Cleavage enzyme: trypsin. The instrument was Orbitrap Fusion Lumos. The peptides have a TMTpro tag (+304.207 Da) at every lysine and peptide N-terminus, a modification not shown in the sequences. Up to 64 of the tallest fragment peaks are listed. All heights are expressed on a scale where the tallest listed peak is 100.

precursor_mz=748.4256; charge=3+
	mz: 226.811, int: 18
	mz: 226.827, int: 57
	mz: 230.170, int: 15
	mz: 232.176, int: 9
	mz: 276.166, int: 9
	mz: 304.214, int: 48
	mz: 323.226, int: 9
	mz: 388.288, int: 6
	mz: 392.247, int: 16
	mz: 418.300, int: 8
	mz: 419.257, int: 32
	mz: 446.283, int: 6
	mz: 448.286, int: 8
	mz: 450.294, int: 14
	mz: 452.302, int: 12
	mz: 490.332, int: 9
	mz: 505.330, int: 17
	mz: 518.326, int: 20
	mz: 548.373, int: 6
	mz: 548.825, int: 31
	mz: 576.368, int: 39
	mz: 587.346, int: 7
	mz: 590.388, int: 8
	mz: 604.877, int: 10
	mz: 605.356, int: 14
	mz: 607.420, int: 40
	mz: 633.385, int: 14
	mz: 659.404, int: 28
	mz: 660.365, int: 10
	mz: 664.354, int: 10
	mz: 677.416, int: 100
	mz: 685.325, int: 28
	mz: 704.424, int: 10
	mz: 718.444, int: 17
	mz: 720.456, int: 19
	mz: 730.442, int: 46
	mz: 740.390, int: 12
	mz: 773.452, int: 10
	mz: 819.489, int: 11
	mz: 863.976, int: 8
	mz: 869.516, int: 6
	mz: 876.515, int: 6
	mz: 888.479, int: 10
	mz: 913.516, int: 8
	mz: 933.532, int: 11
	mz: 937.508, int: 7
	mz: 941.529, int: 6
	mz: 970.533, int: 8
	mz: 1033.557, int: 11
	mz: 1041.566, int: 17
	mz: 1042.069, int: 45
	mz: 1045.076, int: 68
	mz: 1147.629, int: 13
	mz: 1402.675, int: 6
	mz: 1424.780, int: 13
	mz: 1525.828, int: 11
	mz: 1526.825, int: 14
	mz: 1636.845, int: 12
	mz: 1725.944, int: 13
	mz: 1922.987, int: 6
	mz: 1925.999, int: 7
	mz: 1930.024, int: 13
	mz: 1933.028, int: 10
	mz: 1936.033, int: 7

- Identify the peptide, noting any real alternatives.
  NVSLTGGVDNLFDKR
Match confidence: high

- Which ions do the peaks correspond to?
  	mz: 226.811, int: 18 n/a
	mz: 226.827, int: 57 n/a
	mz: 230.170, int: 15 n/a
	mz: 232.176, int: 9 n/a
	mz: 276.166, int: 9 n/a
	mz: 304.214, int: 48 y2²⁺
	mz: 323.226, int: 9 n/a
	mz: 388.288, int: 6 n/a
	mz: 392.247, int: 16 n/a
	mz: 418.300, int: 8 n/a
	mz: 419.257, int: 32 b1
	mz: 446.283, int: 6 n/a
	mz: 448.286, int: 8 n/a
	mz: 450.294, int: 14 n/a
	mz: 452.302, int: 12 n/a
	mz: 490.332, int: 9 a2
	mz: 505.330, int: 17 n/a
	mz: 518.326, int: 20 b2
	mz: 548.373, int: 6 n/a
	mz: 548.825, int: 31 y6²⁺
	mz: 576.368, int: 39 n/a
	mz: 587.346, int: 7 b3-H2O
	mz: 590.388, int: 8 y2-NH3
	mz: 604.877, int: 10 n/a
	mz: 605.356, int: 14 b3
	mz: 607.420, int: 40 y2
	mz: 633.385, int: 14 n/a
	mz: 659.404, int: 28 n/a
	mz: 660.365, int: 10 n/a
	mz: 664.354, int: 10 n/a
	mz: 677.416, int: 100 n/a
	mz: 685.325, int: 28 n/a
	mz: 704.424, int: 10 n/a
	mz: 718.444, int: 17 b4
	mz: 720.456, int: 19 n/a
	mz: 730.442, int: 46 n/a
	mz: 740.390, int: 12 n/a
	mz: 773.452, int: 10 n/a
	mz: 819.489, int: 11 b5
	mz: 863.976, int: 8 n/a
	mz: 869.516, int: 6 y4
	mz: 876.515, int: 6 b6
	mz: 888.479, int: 10 n/a
	mz: 913.516, int: 8 n/a
	mz: 933.532, int: 11 b7
	mz: 937.508, int: 7 n/a
	mz: 941.529, int: 6 n/a
	mz: 970.533, int: 8 n/a
	mz: 1033.557, int: 11 n/a
	mz: 1041.566, int: 17 n/a
	mz: 1042.069, int: 45 n/a
	mz: 1045.076, int: 68 n/a
	mz: 1147.629, int: 13 b9
	mz: 1402.675, int: 6 n/a
	mz: 1424.780, int: 13 y10
	mz: 1525.828, int: 11 y11
	mz: 1526.825, int: 14 y11+i
	mz: 1636.845, int: 12 b13
	mz: 1725.944, int: 13 y13
	mz: 1922.987, int: 6 n/a
	mz: 1925.999, int: 7 n/a
	mz: 1930.024, int: 13 n/a
	mz: 1933.028, int: 10 n/a
	mz: 1936.033, int: 7 n/a

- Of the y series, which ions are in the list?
  y2, y4, y6, y10, y11 and y13.